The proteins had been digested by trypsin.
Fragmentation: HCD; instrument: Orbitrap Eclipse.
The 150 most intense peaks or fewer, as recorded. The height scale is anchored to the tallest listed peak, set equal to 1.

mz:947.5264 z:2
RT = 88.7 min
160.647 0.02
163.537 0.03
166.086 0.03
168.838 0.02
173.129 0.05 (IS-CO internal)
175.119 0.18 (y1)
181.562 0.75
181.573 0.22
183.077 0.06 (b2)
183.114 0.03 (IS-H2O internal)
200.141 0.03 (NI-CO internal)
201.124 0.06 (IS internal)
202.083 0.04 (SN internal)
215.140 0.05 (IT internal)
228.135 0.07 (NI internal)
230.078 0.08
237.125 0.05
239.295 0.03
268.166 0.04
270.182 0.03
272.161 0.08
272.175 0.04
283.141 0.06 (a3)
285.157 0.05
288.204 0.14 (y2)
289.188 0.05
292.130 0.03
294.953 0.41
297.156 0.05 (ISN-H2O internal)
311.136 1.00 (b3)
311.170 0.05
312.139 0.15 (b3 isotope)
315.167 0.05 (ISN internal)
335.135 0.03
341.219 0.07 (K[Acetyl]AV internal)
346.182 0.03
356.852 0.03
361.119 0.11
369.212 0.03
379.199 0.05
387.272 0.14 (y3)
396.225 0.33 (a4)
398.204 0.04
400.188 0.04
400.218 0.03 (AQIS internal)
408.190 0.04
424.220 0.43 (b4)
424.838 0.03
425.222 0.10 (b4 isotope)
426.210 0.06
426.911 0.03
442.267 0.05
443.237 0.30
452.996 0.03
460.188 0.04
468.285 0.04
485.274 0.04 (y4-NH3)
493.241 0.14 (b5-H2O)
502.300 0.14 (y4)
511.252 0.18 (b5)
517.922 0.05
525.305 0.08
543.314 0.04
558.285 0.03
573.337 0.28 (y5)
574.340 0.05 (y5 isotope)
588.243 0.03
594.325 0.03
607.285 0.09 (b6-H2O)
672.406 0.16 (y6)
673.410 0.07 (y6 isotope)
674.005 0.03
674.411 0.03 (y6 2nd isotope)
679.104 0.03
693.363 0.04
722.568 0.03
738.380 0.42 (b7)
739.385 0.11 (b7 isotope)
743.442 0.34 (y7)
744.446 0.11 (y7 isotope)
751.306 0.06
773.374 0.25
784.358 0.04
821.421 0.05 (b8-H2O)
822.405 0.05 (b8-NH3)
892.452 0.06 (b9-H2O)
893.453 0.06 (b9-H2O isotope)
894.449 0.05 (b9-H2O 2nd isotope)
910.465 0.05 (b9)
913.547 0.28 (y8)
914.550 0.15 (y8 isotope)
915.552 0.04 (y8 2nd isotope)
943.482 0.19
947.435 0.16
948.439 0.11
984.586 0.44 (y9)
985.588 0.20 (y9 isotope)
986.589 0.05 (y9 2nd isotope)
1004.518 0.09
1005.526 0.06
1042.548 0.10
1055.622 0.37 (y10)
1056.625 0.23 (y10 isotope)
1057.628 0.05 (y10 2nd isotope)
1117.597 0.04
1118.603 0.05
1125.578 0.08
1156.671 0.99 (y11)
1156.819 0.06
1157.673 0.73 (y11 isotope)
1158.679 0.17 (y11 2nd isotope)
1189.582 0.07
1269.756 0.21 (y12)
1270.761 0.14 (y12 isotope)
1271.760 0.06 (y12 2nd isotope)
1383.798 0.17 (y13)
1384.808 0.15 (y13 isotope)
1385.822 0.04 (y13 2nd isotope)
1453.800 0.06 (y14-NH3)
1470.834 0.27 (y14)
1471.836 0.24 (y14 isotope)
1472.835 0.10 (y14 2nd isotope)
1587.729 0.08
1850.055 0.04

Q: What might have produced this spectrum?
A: [Gln->pyro-Glu]-QAQISNITAAK[Acetyl]AVADVIR (very high)

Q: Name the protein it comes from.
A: T-complex protein 1 subunit gamma (CCT3, P39077), residues 19 to 36.

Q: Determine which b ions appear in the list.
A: b2, b3, b4, b5, b7 and b9.

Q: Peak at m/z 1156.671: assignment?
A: m/z 1156.671 is identified as y11, representing the last 11 residues (TAAKAVADVIR), charge 1+.

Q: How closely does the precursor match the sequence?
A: Taking 947.5233 as the calculated m/z, the error equals +3.3 ppm.